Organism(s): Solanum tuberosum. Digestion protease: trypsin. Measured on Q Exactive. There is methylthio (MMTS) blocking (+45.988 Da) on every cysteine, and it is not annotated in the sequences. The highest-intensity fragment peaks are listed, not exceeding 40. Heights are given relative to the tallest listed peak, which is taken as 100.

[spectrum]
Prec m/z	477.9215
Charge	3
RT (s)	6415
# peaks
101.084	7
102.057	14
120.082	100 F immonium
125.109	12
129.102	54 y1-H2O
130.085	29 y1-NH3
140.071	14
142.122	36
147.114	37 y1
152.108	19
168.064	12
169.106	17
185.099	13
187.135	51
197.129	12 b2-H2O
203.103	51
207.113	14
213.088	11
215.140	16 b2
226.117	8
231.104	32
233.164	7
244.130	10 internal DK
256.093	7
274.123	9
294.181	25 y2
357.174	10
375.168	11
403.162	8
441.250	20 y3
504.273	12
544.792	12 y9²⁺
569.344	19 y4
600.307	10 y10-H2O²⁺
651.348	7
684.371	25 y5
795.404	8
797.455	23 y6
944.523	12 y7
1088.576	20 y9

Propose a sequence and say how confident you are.
1) LTEGSFLDKFFK [very high, 99%]

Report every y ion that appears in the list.
y1, y2, y3, y4, y5, y6, y7 and y9.

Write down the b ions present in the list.
b2.